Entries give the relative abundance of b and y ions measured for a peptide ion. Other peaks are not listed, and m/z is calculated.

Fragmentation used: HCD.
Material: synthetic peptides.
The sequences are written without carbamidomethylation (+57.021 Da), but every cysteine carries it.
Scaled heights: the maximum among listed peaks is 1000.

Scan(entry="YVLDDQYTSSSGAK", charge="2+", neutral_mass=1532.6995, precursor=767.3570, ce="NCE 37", peaks={147.113: (151, "y1"), 218.150: (102, "y2"), 263.139: (1000, "b2"), 275.171: (289, "y3"), 319.161: (17, "y7^2"), 362.203: (455, "y4"), 376.223: (29, "b3"), 449.235: (476, "y5"), 491.250: (21, "b4"), 536.267: (665, "y6"), 606.277: (15, "b5"), 637.315: (872, "y7"), 800.378: (599, "y8"), 928.437: (200, "y9"), 1043.464: (312, "y10"), 1158.491: (443, "y11"), 1271.575: (429, "y12"), 1370.643: (30, "y13")})

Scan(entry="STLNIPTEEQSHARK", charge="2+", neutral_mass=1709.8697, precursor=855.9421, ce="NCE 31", peaks={147.113: (3, "y1"), 189.087: (64, "b2"), 302.171: (34, "b3"), 303.214: (17, "y2"), 374.251: (17, "y3"), 416.214: (310, "b4"), 529.298: (116, "b5"), 543.270: (9, "y9^2"), 591.797: (208, "y10^2"), 598.342: (22, "y5"), 648.339: (59, "y11^2"), 705.360: (25, "y12^2"), 726.401: (30, "y6"), 761.902: (32, "y13^2"), 782.889: (10, "b14^2"), 812.426: (9, "y14^2"), 855.443: (237, "y7"), 856.441: (484, "b8"), 984.486: (22, "y8"), 1085.533: (35, "y9"), 1182.586: (1000, "y10"), 1295.670: (49, "y11"), 1408.670: (7, "b13"), 1409.713: (48, "y12"), 1522.797: (7, "y13")})

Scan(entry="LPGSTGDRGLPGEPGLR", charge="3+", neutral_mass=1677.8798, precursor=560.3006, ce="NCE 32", peaks={175.119: (115, "y1"), 211.144: (108, "b2"), 221.642: (17, "y4^2"), 268.166: (29, "b3"), 288.203: (17, "y2"), 345.224: (16, "y3"), 355.198: (12, "b4"), 363.201: (163, "y7^2"), 421.212: (69, "b9^2"), 442.277: (218, "y4"), 477.754: (28, "b10^2"), 526.304: (64, "y10^2"), 571.320: (17, "y5"), 583.817: (23, "y11^2"), 612.328: (97, "y12^2"), 619.312: (29, "b13^2"), 628.341: (49, "y6"), 662.852: (115, "y13^2"), 696.349: (32, "b15^2"), 706.368: (253, "y14^2"), 725.394: (104, "y7"), 734.879: (1000, "y15^2"), 783.405: (524, "y16^2"), 784.395: (193, "b8"), 841.416: (54, "b9")})

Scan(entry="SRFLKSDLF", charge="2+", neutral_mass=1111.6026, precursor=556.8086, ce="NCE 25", peaks={166.086: (526, "y1"), 244.140: (56, "b2"), 279.170: (224, "y2"), 391.209: (47, "b3"), 417.727: (476, "b7^2"), 474.269: (1000, "b8^2"), 504.293: (452, "b4"), 609.324: (67, "y5"), 632.388: (362, "b5"), 719.420: (97, "b6"), 834.447: (344, "b7"), 869.477: (57, "y7"), 947.531: (108, "b8")})

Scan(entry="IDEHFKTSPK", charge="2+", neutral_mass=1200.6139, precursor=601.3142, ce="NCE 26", peaks={147.113: (29, "y1"), 229.118: (120, "b2"), 244.166: (247, "y2"), 331.198: (89, "y3"), 358.161: (35, "b3"), 422.737: (214, "y7^2"), 432.245: (96, "y4"), 487.259: (1000, "y8^2"), 495.220: (89, "b4"), 528.261: (13, "b9^2"), 544.772: (479, "y9^2"), 560.340: (144, "y5"), 642.288: (116, "b5"), 707.409: (246, "y6"), 770.383: (59, "b6"), 844.468: (133, "y7"), 871.431: (37, "b7"), 958.463: (127, "b8"), 973.510: (82, "y8"), 1088.537: (62, "y9")})

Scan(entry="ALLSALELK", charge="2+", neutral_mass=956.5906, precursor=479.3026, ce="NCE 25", peaks={147.113: (21, "y1"), 185.128: (577, "b2"), 260.197: (59, "y2"), 287.184: (1, "y5^2"), 298.213: (83, "b3"), 330.700: (1, "y6^2"), 385.245: (27, "b4"), 387.242: (151, "y7^2"), 389.239: (30, "y3"), 443.784: (24, "y8^2"), 456.282: (12, "b5"), 502.324: (64, "y4"), 569.366: (4, "b6"), 573.361: (147, "y5"), 660.393: (690, "y6"), 698.408: (6, "b7"), 773.477: (1000, "y7"), 811.492: (1, "b8"), 886.561: (19, "y8")})

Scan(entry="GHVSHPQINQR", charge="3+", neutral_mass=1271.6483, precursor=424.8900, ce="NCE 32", peaks={175.119: (158, "y1"), 195.088: (1000, "b2"), 259.627: (73, "b5^2"), 294.156: (331, "b3"), 303.178: (98, "y2"), 372.183: (119, "b7^2"), 378.212: (719, "y6^2"), 381.188: (210, "b4"), 417.220: (213, "y3"), 446.741: (104, "y7^2"), 490.257: (303, "y8^2"), 518.247: (191, "b5"), 530.305: (679, "y4"), 539.791: (166, "y9^2"), 658.363: (551, "y5"), 755.416: (993, "y6")})

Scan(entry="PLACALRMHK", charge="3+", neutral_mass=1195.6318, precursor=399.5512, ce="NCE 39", peaks={147.113: (1000, "y1"), 211.144: (500, "b2"), 284.172: (394, "y2"), 378.221: (125, "y6^2"), 458.236: (312, "y7^2"), 493.755: (262, "y8^2"), 571.313: (243, "y4"), 684.397: (579, "y5"), 755.435: (807, "y6"), 915.465: (731, "y7"), 986.502: (335, "y8")})

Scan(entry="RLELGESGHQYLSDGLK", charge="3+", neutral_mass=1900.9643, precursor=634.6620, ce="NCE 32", peaks={147.113: (379, "y1"), 260.197: (66, "y2"), 270.192: (15, "b2"), 317.218: (381, "y3"), 399.235: (73, "b3"), 432.245: (74, "y4"), 490.251: (456, "b9^2"), 512.319: (46, "b4"), 519.277: (173, "y5"), 530.775: (193, "y9^2"), 554.281: (1000, "b10^2"), 569.341: (75, "b5"), 602.801: (94, "y11^2"), 632.361: (226, "y6"), 635.812: (602, "b11^2"), 692.354: (269, "b12^2"), 698.383: (225, "b6"), 735.870: (78, "b13^2"), 785.415: (129, "b7"), 793.384: (336, "b14^2"), 795.425: (468, "y7"), 821.895: (415, "b15^2"), 842.437: (704, "b8"), 878.437: (73, "b16^2"), 923.483: (314, "y8"), 979.496: (294, "b9"), 1107.554: (60, "b10"), 1270.617: (16, "b11")})